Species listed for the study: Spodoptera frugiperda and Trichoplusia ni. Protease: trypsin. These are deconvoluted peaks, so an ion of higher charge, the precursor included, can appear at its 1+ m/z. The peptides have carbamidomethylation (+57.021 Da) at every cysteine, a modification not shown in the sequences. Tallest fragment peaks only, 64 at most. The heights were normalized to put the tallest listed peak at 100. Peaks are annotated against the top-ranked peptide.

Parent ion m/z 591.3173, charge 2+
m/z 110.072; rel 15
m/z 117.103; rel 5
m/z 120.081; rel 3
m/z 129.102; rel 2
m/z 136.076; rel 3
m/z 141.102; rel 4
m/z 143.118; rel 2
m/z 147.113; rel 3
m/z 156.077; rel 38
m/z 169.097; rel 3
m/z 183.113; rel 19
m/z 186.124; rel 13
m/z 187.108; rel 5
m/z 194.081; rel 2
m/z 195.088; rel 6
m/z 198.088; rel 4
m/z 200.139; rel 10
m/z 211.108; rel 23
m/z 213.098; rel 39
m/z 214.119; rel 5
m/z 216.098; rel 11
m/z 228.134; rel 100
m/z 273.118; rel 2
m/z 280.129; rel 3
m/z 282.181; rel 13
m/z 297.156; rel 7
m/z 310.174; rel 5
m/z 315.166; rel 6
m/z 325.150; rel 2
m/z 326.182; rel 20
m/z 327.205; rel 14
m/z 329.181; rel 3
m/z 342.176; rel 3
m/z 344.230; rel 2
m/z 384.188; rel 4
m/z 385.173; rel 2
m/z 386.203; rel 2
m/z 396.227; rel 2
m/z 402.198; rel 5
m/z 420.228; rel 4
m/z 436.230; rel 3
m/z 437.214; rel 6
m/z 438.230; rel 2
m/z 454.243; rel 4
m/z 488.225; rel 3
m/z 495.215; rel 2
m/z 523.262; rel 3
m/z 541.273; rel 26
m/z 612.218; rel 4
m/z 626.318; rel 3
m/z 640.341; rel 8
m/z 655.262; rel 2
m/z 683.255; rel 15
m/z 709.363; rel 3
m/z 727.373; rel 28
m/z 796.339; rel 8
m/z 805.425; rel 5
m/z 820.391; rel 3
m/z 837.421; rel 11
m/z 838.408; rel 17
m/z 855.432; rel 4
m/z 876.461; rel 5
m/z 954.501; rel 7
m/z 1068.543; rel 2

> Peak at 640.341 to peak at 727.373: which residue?
The match is serine (S): gap 87.032, residue mass 87.032.

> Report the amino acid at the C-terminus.
H, that is, histidine.

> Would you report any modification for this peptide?
No, none.

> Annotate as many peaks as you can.
y1 +H (156.077), y2 +G (213.098), y3 +L (326.182), y4 +Q (454.243), y5 +S (541.273), y6 +V (640.341), y7 +S (727.373), y8 +Q (855.432), y9 +V (954.501), y10 +N (1068.543), b2 +LN (228.134), b3 +V (327.205), y2-H2O (195.088), y4-H2O (436.230), y4-NH3 (437.214), y5-H2O (523.262), y7-H2O (709.363), y8-H2O (837.421), y8-NH3 (838.408), b2-NH3 (211.108), b3-NH3 (310.174), a2 (200.139), internal SV-H2O (169.097), internal NV-CO (186.124), internal SV (187.108), internal QS-H2O (198.088), internal NV (214.119), internal QS (216.098), internal VQS-H2O (297.156), internal VQS (315.166), internal SQL (329.181), internal NVQ (342.176), internal SQLG (386.203), internal QSVS (402.198), immonium H (110.072)

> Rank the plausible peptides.
LNVQSVSQLGH [99%]

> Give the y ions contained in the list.
y1, y2, y3, y4, y5, y6, y7, y8, y9 and y10.